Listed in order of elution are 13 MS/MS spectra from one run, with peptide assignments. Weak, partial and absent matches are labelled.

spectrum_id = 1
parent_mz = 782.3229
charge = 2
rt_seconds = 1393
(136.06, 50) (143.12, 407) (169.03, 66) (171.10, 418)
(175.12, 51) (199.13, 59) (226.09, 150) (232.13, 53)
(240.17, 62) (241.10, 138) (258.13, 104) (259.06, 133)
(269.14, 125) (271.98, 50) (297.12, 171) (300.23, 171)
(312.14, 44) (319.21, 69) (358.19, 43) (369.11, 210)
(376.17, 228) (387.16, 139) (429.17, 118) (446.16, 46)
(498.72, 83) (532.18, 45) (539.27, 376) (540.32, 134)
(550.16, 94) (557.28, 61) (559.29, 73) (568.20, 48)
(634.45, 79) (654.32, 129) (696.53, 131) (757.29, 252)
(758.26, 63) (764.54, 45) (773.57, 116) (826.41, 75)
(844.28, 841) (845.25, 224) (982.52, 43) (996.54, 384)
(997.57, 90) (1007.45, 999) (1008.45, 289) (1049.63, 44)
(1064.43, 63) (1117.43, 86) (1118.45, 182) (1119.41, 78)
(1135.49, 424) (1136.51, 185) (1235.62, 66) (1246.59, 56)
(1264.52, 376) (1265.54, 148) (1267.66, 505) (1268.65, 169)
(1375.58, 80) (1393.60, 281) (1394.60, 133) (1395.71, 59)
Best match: AVEEQYSCDYGSGR
Est. probability: 90%
Also possible: none found
Precursor neutral mass: 1562.631 Da
Peak labels: 1007.45: y9, 844.28: y8, 1135.49: y10, 171.10: b2, 143.12: a2, 539.27: y5, 1264.52: y11, 1008.45: y9 isotope, 1393.60: y12, 757.29: y7, 376.17: y4, 845.25: y8 isotope, 1136.51: y10 isotope, 1118.45: y10-NH3, 300.23: b3, 1265.54: y11 isotope, 1394.60: y12 isotope, 654.32: y6, 429.17: b4, 773.57: precursor-H2O++, 1117.43: y10-H2O, 1375.58: y12-H2O, 1119.41: y10-NH3 isotope, 826.41: y8-H2O, 559.29: y10-H2O++, 319.21: y3, 758.26: y7 isotope, 557.28: b5, 1246.59: y11-H2O, 232.13: y2, 175.12: y1, 136.06: imm Y, 568.20: y10++, 358.19: y4-H2O

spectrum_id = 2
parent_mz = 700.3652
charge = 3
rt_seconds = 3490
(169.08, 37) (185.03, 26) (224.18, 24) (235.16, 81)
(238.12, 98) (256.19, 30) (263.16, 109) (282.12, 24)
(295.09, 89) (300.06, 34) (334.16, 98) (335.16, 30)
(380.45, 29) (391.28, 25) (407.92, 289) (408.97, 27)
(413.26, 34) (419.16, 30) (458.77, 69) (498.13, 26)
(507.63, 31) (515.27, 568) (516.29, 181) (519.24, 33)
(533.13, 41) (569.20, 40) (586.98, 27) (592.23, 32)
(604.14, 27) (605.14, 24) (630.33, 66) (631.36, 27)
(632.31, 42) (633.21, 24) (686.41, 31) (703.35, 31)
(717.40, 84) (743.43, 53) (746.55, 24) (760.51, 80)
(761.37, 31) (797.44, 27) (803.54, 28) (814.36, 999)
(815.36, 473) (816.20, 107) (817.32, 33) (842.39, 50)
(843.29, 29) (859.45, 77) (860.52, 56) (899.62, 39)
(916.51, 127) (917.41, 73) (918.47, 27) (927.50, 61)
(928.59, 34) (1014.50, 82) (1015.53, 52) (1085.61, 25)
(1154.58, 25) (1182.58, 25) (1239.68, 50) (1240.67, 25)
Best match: VYAINAAGVGPASLPSDPATAR via the M+1 peak
Est. probability: 35%
Also possible: VYAIN[+0.9840]AAGVGPASLPSDPATAR (35%)
The extra dalton could be deamidation or an isotope peak.
Precursor neutral mass: 2098.074 Da (M+1 peak)
Peak labels for the leading candidate: 814.36: y8, 515.27: y5, 815.36: y8 isotope, 407.92: y8++, 516.29: y5 isotope, 916.51: b10, 263.16: b2, 334.16: b3, 717.40: y7, 1014.50: y10, 235.16: a2, 859.45: b9, 917.41: b10 isotope, 630.33: y6, 927.50: y9, 743.43: b8-NH3, 1015.53: y10 isotope, 1239.68: y13, 632.31: b6, 928.59: y9 isotope, 703.35: b7, 686.41: b7-NH3, 631.36: y6 isotope, 797.44: y8-NH3, 1182.58: y12, 1240.67: y13 isotope, 1085.61: y11, 1154.58: b13-NH3

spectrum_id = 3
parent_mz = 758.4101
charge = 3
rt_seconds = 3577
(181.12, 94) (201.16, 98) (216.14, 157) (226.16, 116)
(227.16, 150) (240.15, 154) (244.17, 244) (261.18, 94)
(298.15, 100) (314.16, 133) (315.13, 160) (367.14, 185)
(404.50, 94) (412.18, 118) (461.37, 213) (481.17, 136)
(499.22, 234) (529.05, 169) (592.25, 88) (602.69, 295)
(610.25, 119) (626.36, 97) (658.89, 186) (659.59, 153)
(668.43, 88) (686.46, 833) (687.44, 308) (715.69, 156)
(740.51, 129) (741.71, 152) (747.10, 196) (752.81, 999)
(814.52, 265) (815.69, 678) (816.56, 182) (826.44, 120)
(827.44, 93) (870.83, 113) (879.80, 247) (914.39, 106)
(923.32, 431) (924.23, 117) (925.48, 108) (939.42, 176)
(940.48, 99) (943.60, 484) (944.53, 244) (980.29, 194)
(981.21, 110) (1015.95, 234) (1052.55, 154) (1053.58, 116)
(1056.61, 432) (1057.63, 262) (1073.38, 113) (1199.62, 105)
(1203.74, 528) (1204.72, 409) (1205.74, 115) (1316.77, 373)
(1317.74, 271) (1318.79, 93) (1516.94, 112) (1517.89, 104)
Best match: QN[+0.9840]ANSQLSILFIEKPQGGTVK
Est. probability: 95%
Also possible: none found
Calculated monoisotopic mass: 2272.2063 Da
Intensity explained: 76%
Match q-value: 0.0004
Precursor neutral mass: 2272.208 Da
Peak labels: 752.81: precursor-H2O+++, 686.46: y7, 815.69: y15++, 1203.74: y11, 943.60: y9, 1056.61: y10, 923.32: y17++, 1204.72: y11 isotope, 1316.77: y12, 687.44: y7 isotope, 602.69: y11++, 1317.74: y12 isotope, 814.52: y8, 1057.63: y10 isotope, 879.80: y16++, 944.53: y9 isotope, 244.17: b2, 1015.95: y19++, 499.22: b5-NH3, 461.37: y5, 980.29: y18++, 658.89: y12++, 939.42: b9-H2O, 529.05: y10++, 315.13: b3, 216.14: a2, 715.69: y13++, 227.16: b2-NH3, 826.44: b8-H2O, 412.18: b4-NH3, 226.16: b2-H2O, 1073.38: y20++, 1516.94: y14, 1517.89: y14 isotope, 298.15: b3-NH3, 626.36: b6-H2O, 668.43: y7-H2O

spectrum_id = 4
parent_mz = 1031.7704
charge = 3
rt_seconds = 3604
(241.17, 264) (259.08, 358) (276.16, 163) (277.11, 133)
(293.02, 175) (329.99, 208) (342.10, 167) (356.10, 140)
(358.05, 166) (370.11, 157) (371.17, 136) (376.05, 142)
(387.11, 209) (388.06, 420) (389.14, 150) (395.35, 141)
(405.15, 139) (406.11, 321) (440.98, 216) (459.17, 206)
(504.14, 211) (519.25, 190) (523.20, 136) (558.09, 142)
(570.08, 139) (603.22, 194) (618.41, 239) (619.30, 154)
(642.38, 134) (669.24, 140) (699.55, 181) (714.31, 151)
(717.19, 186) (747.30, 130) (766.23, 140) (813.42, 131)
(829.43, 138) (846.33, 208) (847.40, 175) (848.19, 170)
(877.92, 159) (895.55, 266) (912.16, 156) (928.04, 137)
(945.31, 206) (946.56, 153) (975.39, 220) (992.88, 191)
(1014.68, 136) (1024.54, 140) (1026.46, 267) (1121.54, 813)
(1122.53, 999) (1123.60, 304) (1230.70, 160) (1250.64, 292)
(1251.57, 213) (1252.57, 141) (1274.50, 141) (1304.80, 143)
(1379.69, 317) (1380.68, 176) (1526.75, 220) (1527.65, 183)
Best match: EEEEEAEVTEYEVM[+15.9949]EEPEEYVVEEK via the M+1 peak
Est. probability: 99%
Also possible: none found
Calculated monoisotopic mass: 3091.2751 Da
Intensity explained: 44%
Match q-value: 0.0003
Precursor neutral mass: 3092.289 Da (M+1 peak)
Peak labels: 1121.54: y9, 388.06: b3, 259.08: b2, 1379.69: y11, 1250.64: y10, 895.55: y7, 241.17: b2-H2O, 1526.75: y12, 1251.57: y10 isotope, 504.14: y4, 387.11: y3-H2O, 846.33: b7, 945.31: b8, 603.22: y5, 717.19: b6, 1527.65: y12 isotope, 1380.68: y11 isotope, 276.16: y2, 877.92: y14++, 370.11: b3-H2O, 389.14: b3 isotope, 766.23: y6, 1024.54: y8, 405.15: y3, 813.42: y13++

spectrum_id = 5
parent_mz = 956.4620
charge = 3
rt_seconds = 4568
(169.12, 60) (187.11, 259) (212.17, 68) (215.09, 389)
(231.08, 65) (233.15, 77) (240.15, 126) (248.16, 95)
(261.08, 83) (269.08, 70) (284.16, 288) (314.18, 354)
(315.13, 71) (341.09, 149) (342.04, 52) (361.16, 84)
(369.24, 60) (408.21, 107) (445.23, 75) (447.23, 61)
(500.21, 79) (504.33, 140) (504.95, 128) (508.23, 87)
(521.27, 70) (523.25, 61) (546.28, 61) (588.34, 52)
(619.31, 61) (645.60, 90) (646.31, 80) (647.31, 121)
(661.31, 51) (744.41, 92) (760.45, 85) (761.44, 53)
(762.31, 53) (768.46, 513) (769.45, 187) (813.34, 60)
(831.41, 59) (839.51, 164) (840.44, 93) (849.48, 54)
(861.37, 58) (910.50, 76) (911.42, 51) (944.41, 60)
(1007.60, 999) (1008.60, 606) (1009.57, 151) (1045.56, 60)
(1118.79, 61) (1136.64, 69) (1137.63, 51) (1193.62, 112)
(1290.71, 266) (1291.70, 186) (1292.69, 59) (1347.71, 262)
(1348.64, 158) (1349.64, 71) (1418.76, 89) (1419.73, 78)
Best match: DVVMTDTSLTEEQAGPGEPAAPYFITK
Est. probability: 99%
Also possible: none found
Calculated monoisotopic mass: 2866.3583 Da
Intensity explained: 69%
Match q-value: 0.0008
Precursor neutral mass: 2866.364 Da
Peak labels: 1007.60: y9, 1008.60: y9 isotope, 768.46: y6, 215.09: b2, 314.18: b3, 1290.71: y12, 1347.71: y13, 187.11: a2, 769.45: y6 isotope, 1291.70: y12 isotope, 839.51: y7, 1348.64: y13 isotope, 504.33: y9++, 1193.62: y11, 248.16: y2, 840.44: y7 isotope, 744.41: b7-H2O, 1418.76: y14, 508.23: y4, 361.16: y3, 646.31: y12++, 1419.73: y14 isotope, 910.50: y8, 445.23: b4, 1136.64: y10, 231.08: y2-NH3, 546.28: b5, 831.41: b8-H2O, 849.48: b8, 911.42: y8 isotope, 1137.63: y10 isotope, 661.31: b6

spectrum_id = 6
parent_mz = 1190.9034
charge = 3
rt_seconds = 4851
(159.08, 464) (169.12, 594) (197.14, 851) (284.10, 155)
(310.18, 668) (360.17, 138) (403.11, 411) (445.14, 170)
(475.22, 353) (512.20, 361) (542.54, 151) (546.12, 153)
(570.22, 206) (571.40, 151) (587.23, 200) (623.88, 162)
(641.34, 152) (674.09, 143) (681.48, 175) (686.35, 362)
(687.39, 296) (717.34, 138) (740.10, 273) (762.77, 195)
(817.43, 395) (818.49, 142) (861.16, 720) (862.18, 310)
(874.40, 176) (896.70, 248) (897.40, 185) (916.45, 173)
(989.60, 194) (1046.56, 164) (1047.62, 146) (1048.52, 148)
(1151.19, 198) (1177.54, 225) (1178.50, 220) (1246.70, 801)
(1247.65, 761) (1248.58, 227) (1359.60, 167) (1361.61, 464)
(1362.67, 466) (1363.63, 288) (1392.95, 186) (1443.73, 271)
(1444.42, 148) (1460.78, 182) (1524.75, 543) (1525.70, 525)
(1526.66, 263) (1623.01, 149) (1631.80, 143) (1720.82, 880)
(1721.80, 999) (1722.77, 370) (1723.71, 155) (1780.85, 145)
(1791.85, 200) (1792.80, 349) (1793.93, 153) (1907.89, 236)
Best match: PVIYNVTSDGMSLTWDAPVYDGGSEVTGFHVEK
Est. probability: 90%
Also possible: none found
Calculated monoisotopic mass: 3569.6661 Da
Intensity explained: 68%
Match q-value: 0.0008
Precursor neutral mass: 3569.688 Da
Peak labels: 1721.80: y16 isotope, 1720.82: y16, 197.14: b2, 1246.70: y12, 1247.65: y12 isotope, 861.16: y16++, 310.18: b3, 169.12: a2, 1524.75: y14, 1525.70: y14 isotope, 1362.67: y13 isotope, 159.08: imm W, 1361.61: y13, 817.43: y7, 686.35: b6, 512.20: y4, 740.10: b14++, 896.70: y17++, 1177.54: b11, 570.22: b5-NH3, 587.23: b5, 1791.85: y17, 762.77: y14++, 989.60: b9 or y28-H2O+++, 1392.95: y26++, 1460.78: b14-H2O, 874.40: b8, 681.48: y13++, 916.45: y8, 1359.60: b13-H2O, 1046.56: b10, 623.88: y12++, 641.34: y5-H2O, 818.49: y7 isotope

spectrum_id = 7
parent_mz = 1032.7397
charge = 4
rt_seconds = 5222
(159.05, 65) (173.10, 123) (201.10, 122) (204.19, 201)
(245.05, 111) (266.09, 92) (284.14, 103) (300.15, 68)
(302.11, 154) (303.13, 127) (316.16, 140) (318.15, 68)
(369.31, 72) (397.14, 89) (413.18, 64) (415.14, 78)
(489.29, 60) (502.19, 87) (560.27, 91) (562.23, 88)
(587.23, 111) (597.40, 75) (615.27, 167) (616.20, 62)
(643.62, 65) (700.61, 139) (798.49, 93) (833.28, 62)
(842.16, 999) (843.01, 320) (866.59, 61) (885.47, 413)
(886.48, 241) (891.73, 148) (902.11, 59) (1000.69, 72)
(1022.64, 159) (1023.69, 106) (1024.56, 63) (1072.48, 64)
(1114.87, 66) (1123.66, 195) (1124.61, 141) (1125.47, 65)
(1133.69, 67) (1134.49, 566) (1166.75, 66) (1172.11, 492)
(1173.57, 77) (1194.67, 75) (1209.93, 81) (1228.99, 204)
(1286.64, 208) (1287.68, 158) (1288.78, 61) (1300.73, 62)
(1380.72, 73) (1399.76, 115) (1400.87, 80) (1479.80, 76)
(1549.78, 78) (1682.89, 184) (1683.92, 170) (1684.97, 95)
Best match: no peptide assigned
Precursor neutral mass: 4126.930 Da

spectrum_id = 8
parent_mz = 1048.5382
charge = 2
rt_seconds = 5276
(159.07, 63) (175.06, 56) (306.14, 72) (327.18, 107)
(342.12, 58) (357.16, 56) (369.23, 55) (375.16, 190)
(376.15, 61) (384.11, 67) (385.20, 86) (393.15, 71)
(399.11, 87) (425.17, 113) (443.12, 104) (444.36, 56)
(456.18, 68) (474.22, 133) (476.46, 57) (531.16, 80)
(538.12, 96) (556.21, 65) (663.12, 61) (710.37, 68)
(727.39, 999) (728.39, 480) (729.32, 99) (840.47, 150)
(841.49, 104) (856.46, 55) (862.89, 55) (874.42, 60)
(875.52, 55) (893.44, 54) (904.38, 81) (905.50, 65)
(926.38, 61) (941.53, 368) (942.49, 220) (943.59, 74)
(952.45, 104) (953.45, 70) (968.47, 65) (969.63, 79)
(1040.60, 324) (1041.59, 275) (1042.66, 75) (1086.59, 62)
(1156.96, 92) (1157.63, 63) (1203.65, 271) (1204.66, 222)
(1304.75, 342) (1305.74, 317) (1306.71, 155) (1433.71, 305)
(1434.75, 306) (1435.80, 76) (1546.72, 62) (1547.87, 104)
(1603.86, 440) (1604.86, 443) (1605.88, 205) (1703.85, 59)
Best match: no peptide assigned
Precursor neutral mass: 2095.062 Da

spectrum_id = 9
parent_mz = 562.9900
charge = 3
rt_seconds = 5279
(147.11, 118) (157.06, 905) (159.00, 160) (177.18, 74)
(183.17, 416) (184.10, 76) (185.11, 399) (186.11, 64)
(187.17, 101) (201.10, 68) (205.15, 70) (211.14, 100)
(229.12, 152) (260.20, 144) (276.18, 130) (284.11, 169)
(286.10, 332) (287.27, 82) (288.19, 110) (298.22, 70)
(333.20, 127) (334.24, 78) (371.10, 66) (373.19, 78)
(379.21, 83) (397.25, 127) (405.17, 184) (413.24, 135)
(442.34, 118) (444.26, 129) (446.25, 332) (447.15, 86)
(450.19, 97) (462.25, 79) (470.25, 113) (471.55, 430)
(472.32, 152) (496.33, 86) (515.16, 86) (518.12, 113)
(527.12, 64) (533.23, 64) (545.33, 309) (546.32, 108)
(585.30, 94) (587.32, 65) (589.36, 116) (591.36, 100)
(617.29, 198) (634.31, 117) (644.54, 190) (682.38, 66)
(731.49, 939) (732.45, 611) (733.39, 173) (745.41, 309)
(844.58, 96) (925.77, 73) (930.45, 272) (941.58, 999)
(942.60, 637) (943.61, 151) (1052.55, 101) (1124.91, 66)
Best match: AIVEGFQPISVVWLK via the M+1 peak
Est. probability: 90%
Also possible: none found
Calculated monoisotopic mass: 1684.9552 Da
Intensity explained: 57%
Precursor neutral mass: 1685.948 Da (M+1 peak)
Peak labels: 941.58: y8, 731.49: y6, 157.06: a2, 942.60: y8 isotope, 471.55: y8++, 185.11: b2, 446.25: y3, 745.41: b7, 545.33: y4, 617.29: b6, 644.54: y5, 284.11: b3, 159.00: imm W, 260.20: y2, 413.24: b4, 147.11: y1, 589.36: a6, 470.25: b5, 546.32: y4 isotope, 844.58: y7, 447.15: y3 isotope, 462.25: y8-H2O++, 373.19: b7++

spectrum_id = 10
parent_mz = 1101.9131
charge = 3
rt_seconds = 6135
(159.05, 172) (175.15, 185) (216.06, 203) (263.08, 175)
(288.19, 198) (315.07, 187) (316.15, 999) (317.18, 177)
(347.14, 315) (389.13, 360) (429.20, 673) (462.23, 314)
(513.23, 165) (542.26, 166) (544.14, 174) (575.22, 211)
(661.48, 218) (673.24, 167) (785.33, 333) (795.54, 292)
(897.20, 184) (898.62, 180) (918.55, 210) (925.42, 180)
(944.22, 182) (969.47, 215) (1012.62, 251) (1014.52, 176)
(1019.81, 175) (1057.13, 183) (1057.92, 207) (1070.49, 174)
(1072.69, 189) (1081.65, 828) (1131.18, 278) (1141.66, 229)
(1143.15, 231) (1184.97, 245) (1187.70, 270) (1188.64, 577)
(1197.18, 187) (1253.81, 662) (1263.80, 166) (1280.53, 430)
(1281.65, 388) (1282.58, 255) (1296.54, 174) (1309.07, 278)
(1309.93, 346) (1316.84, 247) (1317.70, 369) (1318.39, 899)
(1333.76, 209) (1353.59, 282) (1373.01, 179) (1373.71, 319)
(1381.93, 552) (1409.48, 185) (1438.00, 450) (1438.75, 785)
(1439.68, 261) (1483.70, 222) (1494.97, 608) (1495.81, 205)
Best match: WELLQQMNVGTRPIN[+0.9840]LEPIFQGYIDSLK
Est. probability: 85%
Also possible: none found
Calculated monoisotopic mass: 3302.7009 Da
Intensity explained: 45%
Precursor neutral mass: 3302.717 Da
Peak labels: 316.15: b2, 1081.65: y19++, 429.20: b3, 1253.81: y22++, 1494.97: y26++, 1381.93: y24++, 1438.00: y25++, 1280.53: y11, 1281.65: y11 isotope, 1317.70: y23++, 347.14: y3, 462.23: y4, 795.54: y7, 1131.18: y20++, 1012.62: b17++, 575.22: y5, 288.19: a2 or y5++, 1072.69: y19-H2O++, 1409.48: y12, 1070.49: y9, 159.05: imm W, 542.26: b4

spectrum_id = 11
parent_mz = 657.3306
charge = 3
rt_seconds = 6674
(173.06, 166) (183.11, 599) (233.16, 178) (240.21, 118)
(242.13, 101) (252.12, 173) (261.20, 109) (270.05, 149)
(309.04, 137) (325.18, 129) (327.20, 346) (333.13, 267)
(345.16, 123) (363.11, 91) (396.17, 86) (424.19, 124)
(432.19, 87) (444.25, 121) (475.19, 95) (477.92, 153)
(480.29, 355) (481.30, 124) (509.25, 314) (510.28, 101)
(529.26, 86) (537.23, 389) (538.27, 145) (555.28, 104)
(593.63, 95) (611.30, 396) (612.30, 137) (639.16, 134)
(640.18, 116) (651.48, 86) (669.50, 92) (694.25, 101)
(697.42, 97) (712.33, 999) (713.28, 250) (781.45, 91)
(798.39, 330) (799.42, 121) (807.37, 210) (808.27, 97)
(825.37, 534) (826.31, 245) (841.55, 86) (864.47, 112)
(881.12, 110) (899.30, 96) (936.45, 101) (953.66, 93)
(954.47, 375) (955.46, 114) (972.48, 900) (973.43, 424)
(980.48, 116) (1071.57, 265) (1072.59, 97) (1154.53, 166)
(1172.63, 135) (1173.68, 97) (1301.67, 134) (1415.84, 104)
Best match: unassigned
Precursor neutral mass: 1968.970 Da

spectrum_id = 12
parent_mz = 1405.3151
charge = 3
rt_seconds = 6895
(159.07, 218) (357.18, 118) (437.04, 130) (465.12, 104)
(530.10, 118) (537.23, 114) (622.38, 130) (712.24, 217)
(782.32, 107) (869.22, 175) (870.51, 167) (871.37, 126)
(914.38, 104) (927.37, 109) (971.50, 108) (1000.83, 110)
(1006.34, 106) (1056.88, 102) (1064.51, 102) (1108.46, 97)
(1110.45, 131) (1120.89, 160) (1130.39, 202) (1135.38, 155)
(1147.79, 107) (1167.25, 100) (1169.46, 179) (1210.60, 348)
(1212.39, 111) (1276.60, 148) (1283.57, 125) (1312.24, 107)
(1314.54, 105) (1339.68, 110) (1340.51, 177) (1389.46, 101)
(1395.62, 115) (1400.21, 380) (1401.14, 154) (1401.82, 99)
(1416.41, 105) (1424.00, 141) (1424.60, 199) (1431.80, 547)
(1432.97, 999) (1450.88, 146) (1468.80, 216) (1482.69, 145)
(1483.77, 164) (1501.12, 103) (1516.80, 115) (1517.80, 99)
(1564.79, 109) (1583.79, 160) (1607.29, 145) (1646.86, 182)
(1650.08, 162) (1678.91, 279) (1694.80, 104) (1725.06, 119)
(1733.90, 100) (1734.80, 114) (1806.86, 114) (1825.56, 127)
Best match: DYWTYQGSFTTPPCEECIVWLLLKEPMTVSSDQM[+15.9949]AK via the M+1 peak
Est. probability: 80%
Also possible: DYWTYQGSFTTPPCEECIVWLLLKEPM[+15.9949]TVSSDQMAK via the M+1 peak (5%)
The doubt is over which residue is modified.
Precursor neutral mass: 4212.923 Da (M+1 peak)
Peak labels for the leading candidate: 1431.80: y25++, 1210.60: y11, 1678.91: y30++, 159.07: imm W, 1130.39: b9-H2O, 1482.69: y26++, 437.04: a3, 1283.57: y22++, 1806.86: y16, 1339.68: y12, 782.32: y7, 465.12: b3, 914.38: b7, 1733.90: y31-H2O++

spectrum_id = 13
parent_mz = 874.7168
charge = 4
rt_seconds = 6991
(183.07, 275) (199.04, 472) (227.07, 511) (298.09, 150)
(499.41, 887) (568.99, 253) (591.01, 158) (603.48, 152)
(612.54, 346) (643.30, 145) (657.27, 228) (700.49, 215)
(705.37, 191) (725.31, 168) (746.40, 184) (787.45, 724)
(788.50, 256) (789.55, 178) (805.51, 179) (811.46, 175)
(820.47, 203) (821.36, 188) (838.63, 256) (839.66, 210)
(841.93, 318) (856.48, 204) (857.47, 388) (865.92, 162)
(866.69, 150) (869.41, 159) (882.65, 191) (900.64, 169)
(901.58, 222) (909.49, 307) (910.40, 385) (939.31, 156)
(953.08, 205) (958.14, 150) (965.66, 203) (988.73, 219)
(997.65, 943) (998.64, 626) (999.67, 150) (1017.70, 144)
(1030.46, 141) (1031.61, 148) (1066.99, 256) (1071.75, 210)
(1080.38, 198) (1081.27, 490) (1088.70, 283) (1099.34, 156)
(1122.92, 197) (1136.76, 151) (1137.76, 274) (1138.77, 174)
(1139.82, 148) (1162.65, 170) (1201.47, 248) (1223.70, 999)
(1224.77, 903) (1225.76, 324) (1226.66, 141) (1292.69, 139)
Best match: TPVPFGGPLVGGTFPRPGT[+79.9663]PFIPEPLSGLELLR
Est. probability: 65%
Also possible: TPVPFGGPLVGGT[+79.9663]FPRPGTPFIPEPLSGLELLR (5%)
The doubt is over which residue is modified.
Precursor neutral mass: 3494.838 Da
Peak labels for the leading candidate: 1223.70: y11, 997.65: y9, 1224.77: y11 isotope, 499.41: y9++, 787.45: y7, 998.64: y9 isotope, 199.04: b2, 910.40: y16++, 612.54: y11++, 788.50: y7 isotope, 1201.47: b24-H3PO4++, 700.49: y6, 1071.75: b21-H2O++, 965.66: b10, 1162.65: b13-H2O, 900.64: y8, 1136.76: b23-H3PO4++, 298.09: b3, 1031.61: b21-H3PO4++, 643.30: y5

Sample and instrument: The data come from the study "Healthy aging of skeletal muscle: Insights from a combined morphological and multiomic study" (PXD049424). The analysed material came from Homo sapiens. Experimental condition: material: skeletal muscle biopsy; clinical group: healthy (no neuromuscular disorder); extract: whole tissue protein lysate, tryptic digest. The digest was prepared with trypsin. MS/MS on Orbitrap Fusion Lumos, fragmentation by HCD. Fragment masses are of low resolution, good to about 0.5 m/z.